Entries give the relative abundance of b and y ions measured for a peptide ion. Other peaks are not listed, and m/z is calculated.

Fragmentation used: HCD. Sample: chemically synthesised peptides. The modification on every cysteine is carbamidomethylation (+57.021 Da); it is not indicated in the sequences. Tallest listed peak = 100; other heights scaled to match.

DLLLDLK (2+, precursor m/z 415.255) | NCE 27
(147.113 7) = y1
(229.118 39) = b2
(260.197 35) = y2
(301.200 2) = y5^2+
(342.202 24) = b3
(357.742 1) = y6^2+
(375.224 16) = y3
(455.286 4) = b4
(488.308 42) = y4
(570.313 1) = b5
(601.392 100) = y5
(714.476 1) = y6

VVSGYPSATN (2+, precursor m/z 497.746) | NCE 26
(133.061 80) = y1
(199.144 94) = b2
(234.108 37) = y2
(489.230 100) = y5
(652.294 37) = y6
(761.383 38) = b8
(796.347 93) = y8
(862.430 26) = b9

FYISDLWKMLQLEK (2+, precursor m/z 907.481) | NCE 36
(147.113 21) = y1
(276.155 19) = y2
(311.139 100) = b2
(389.239 9) = y3
(424.223 6) = b3
(626.282 7) = b5
(630.382 18) = y5
(695.874 6) = y11^2+
(739.366 6) = b6
(761.423 32) = y6
(889.518 28) = y7
(1075.597 20) = y8
(1188.681 7) = y9
(1390.740 10) = y11

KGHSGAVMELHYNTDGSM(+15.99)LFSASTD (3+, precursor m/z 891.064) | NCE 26
(134.045 5) = y1
(235.092 42) = y2
(322.124 18) = y3
(480.194 11) = y5
(712.841 9) = b13^2+
(763.364 9) = b14^2+
(768.382 12) = b8
(820.878 20) = b15^2+
(849.389 10) = b16^2+
(892.905 27) = b17^2+
(966.422 100) = b18^2+
(1022.964 100) = b19^2+
(1096.499 68) = b20^2+
(1140.015 19) = b21^2+
(1175.533 33) = b22^2+
(1219.049 11) = b23^2+

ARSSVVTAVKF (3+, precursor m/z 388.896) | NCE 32
(166.086 20) = y1
(228.146 7) = b2
(294.181 49) = y2
(315.178 3) = b3
(393.250 12) = y3
(402.210 43) = b4
(464.287 10) = y4
(500.301 3) = b10^2+
(501.278 100) = b5
(565.334 19) = y5
(600.346 15) = b6
(664.403 2) = y6

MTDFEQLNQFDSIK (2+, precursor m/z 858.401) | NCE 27
(147.113 22) = y1
(233.095 24) = b2
(260.197 6) = y2
(347.229 26) = y3
(348.122 48) = b3
(462.256 20) = y4
(495.191 14) = b4
(546.788 7) = y9^2+
(609.324 27) = y5
(624.233 26) = b5
(737.383 20) = y6
(752.292 12) = b6
(851.426 100) = y7
(865.376 11) = b7
(964.510 68) = y8
(1092.568 57) = y9
(1221.611 60) = y10
(1368.679 22) = y11
(1483.706 28) = y12
(1584.754 6) = y13

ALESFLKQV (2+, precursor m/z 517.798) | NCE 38
(118.086 14) = y1
(185.128 100) = b2
(246.145 27) = y2
(314.171 8) = b3
(317.700 1) = y5^2+
(374.240 61) = y3
(482.279 1) = y8^2+
(487.324 15) = y4
(548.271 4) = b5
(634.392 6) = y5
(661.356 2) = b6
(721.424 10) = y6
(850.467 8) = y7
(917.509 3) = b8

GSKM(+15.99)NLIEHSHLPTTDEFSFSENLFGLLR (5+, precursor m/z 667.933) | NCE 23
(175.119 4) = y1
(288.203 8) = y2
(303.192 13) = y5^2+
(359.734 4) = y6^2+
(401.287 6) = y3
(416.756 3) = y7^2+
(455.231 1) = b12^3+
(458.309 78) = y4
(481.277 1) = y8^2+
(487.582 1) = b13^3+
(521.265 2) = b14^3+
(524.793 2) = y9^2+
(593.289 6) = b16^3+
(598.327 2) = y10^2+
(605.377 100) = y5
(625.801 3) = b11^2+
(636.304 23) = b17^3+
(641.843 1) = y11^2+
(647.318 2) = b6
(682.343 10) = b12^2+
(685.326 16) = b18^3+
(714.337 22) = b19^3+
(718.461 12) = y6
(763.360 4) = b20^3+
(781.393 3) = b14^2+
(792.371 11) = b21^3+
(831.917 2) = b15^2+
(832.504 13) = y7
(835.385 8) = b22^3+
(859.419 1) = y22^3+
(873.399 20) = b23^3+
(889.431 5) = b16^2+
(889.445 5) = b8
(911.094 6) = b24^3+
(953.952 12) = b17^2+
(961.547 3) = y8
(1027.486 5) = b18^2+
(1048.579 3) = y9
(1071.002 5) = b19^2+
(1144.536 3) = b20^2+
(1188.052 1) = b21^2+
(1252.574 2) = b22^2+
(1309.595 1) = b23^2+

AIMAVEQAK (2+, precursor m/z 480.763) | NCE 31
(147.113 5) = y1
(185.128 40) = b2
(218.150 6) = y2
(287.663 1) = y5^2+
(316.169 9) = b3
(346.208 13) = y3
(387.206 4) = b4
(388.702 5) = y7^2+
(475.251 24) = y4
(574.320 44) = y5
(645.357 72) = y6
(776.397 100) = y7
(889.481 1) = y8

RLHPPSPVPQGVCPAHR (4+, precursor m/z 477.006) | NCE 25
(156.593 1) = y2^2+
(175.119 4) = y1
(201.124 1) = b5^3+
(204.129 1) = b3^2+
(240.638 15) = y4^2+
(252.656 2) = b4^2+
(270.192 1) = b2
(312.178 3) = y2
(320.653 24) = y5^2+
(327.859 2) = b9^3+
(341.171 2) = y9^3+
(344.698 6) = b6^2+
(370.187 3) = y6^2+
(370.545 7) = b10^3+
(383.215 4) = y3
(389.552 24) = b11^3+
(393.224 2) = b7^2+
(398.698 5) = y7^2+
(406.545 1) = y11^3+
(407.251 26) = b3
(422.575 3) = b12^3+
(442.759 68) = b8^2+
(462.727 1) = y8^2+
(467.907 1) = y13^3+
(475.919 2) = b13^3+
(480.268 83) = y4
(491.285 2) = b9^2+
(500.258 18) = y14^3+
(504.304 1) = b4
(511.253 18) = y9^2+
(555.314 17) = b10^2+
(560.788 1) = y10^2+
(577.635 1) = b16^3+
(583.825 100) = b11^2+
(609.314 3) = y11^2+
(633.359 40) = b12^2+
(640.298 59) = y5
(652.830 1) = y12^2+
(688.389 2) = b6
(701.356 3) = y13^2+
(713.375 4) = b13^2+
(739.367 3) = y6
(749.883 1) = y14^2+
(796.388 11) = y7
(884.510 12) = b8
(924.447 1) = y8
(1021.500 1) = y9
(1166.643 1) = b11